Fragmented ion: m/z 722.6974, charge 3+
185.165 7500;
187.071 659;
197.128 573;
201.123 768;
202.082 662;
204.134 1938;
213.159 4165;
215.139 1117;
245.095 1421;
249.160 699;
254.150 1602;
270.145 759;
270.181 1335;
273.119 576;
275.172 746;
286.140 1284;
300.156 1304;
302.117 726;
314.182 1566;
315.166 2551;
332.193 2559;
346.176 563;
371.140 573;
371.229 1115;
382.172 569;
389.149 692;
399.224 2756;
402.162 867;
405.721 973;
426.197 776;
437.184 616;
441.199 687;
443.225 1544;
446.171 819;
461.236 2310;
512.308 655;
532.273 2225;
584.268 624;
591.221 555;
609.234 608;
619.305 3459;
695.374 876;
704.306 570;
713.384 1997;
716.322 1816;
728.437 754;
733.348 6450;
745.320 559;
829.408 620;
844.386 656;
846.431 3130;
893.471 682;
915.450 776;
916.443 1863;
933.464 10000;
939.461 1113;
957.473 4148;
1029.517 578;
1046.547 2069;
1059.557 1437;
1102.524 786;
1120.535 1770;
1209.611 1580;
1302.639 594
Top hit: LVGEIGSGPM[+15.9949]YLSINSAEQGK
ID confidence: confident, 99%
Mods: oxidation on M10 | Calculated mass: 2165.0674 Da | Explained intensity: 84% | Backbone bonds with an ion: 15 of 20 | From protein: Acyloxyacyl hydrolase (CT2270, Q8KA97) | Position in protein: 121-141 | Stretches of unproven order: L1-V2, G6-G8, P9-M10, G20-K21
Identified fragments:
185.165 7500 = a2;
187.071 659 = internal GE;
197.128 573 = ?;
201.123 768 = internal LS;
202.082 662 = internal NS;
204.134 1938 = y2;
213.159 4165 = b2;
215.139 1117 = ?;
245.095 1421 = internal PM[+15.9949];
249.160 699 = ?;
254.150 1602 = ?;
270.145 759 = ?;
270.181 1335 = b3;
273.119 576 = internal NSA;
275.172 746 = ?;
286.140 1284 = internal VGE;
300.156 1304 = internal GEI;
302.117 726 = internal GPM[+15.9949];
314.182 1566 = y3-H2O;
315.166 2551 = y3-NH3;
332.193 2559 = y3;
346.176 563 = ?;
371.140 573 = ?;
371.229 1115 = a4;
382.172 569 = ?;
389.149 692 = internal SGPM[+15.9949];
399.224 2756 = b4;
402.162 867 = internal NSAE;
405.721 973 = ?;
426.197 776 = ?;
437.184 616 = ?;
441.199 687 = ?;
443.225 1544 = y4-H2O;
446.171 819 = ?;
461.236 2310 = y4;
512.308 655 = b5;
532.273 2225 = y5;
584.268 624 = ?;
591.221 555 = ?;
609.234 608 = ?;
619.305 3459 = y6;
695.374 876 = b8-H2O;
704.306 570 = ?;
713.384 1997 = b8;
716.322 1816 = y7-NH3;
728.437 754 = ?;
733.348 6450 = y7;
745.320 559 = ?;
829.408 620 = y8-NH3;
844.386 656 = ?;
846.431 3130 = y8;
893.471 682 = b10-CH4SO;
915.450 776 = y9-H2O;
916.443 1863 = y9-NH3;
933.464 10000 = y9;
939.461 1113 = b10-H2O;
957.473 4148 = b10;
1029.517 578 = y10-NH3;
1046.547 2069 = y10;
1059.557 1437 = ?;
1102.524 786 = b11-H2O;
1120.535 1770 = b11;
1209.611 1580 = y11;
1302.639 594 = b13-H2O

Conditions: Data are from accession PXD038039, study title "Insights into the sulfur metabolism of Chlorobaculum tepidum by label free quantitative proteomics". The material is from Chlorobaculum tepidum TLS. Experimental condition: material: extracellular sulfur globules; time: 20 hours post incubation. The sample was digested using trypsin. Fragmentation type: HCD.